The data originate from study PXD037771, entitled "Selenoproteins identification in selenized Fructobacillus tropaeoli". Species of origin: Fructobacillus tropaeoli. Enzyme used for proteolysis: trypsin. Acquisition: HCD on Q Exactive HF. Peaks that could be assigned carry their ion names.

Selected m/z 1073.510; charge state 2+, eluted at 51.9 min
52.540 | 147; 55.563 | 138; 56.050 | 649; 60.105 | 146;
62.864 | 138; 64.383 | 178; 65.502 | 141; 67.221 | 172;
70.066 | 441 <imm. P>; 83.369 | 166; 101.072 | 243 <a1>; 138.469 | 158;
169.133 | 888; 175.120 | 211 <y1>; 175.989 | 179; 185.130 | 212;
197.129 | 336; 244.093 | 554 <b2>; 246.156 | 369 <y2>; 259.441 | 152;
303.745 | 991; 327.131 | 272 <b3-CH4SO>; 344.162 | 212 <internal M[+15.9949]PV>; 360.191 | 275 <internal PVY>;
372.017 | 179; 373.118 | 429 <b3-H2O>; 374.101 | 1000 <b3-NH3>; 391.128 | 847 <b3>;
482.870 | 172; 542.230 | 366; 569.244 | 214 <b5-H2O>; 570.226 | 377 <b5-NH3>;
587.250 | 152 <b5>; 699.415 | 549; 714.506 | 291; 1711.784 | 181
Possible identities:
#1 QDM[+15.9949]PVYLYGDTLSGASSVAR (confidence 0.90)
Formula: C92H144N24O33S | Calculated monoisotopic mass: 2145.0048 Da | Cleavages seen: 5 of 19 | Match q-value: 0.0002 | Protein: Rhodanese-related sulfurtransferase (FTRO_0013790, A0A3F3H1D4) | Precursor neutral mass: 2145.005 Da | Order taken from the database: Q1-D2, P4-V5, Y6-V18